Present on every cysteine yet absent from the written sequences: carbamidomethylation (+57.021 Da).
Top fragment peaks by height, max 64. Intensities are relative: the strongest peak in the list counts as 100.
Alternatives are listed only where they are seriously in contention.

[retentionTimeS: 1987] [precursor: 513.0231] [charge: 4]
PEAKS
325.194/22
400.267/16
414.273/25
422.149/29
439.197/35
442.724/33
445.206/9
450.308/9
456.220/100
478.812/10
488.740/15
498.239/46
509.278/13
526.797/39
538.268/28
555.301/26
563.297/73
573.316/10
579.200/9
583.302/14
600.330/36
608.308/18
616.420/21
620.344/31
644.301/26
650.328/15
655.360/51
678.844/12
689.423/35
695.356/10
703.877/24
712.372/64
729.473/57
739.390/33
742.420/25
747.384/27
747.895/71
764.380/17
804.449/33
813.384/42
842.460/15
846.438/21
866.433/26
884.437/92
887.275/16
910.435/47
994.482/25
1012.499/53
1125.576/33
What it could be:
* VNNAGVANALIQHEW[+31.9898]RPK: very likely
Molecular formula: C89H141N29O27 | Explained intensity: 56% | Precursor neutral mass: 2048.063 Da
Peak identities: {"b5": 456.220, "y6": 884.437, "y8++": 563.297, "y12++": 747.895, "y11++": 712.372, "y7": 1012.499, "y10++": 655.360, "y7-NH3++": 498.239, "y4-H2O": 600.330, "b5-NH3": 439.197, "y8": 1125.576, "y12-NH3++": 739.390, "y6++": 442.724, "b6-NH3": 538.268, "y5": 747.384, "y6-H2O": 866.433, "y7-H2O": 994.482, "b7-H2O": 608.308, "y3": 400.267}

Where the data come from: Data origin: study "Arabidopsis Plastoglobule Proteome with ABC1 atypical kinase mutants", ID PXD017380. The specimen is from Arabidopsis thaliana. Sample details: strain: Col-0; time: 2.5 weeks growth; medium: soil, 16 hour photoperiod. Digestion was done with trypsin. Tandem mass spectra were obtained on Q Exactive.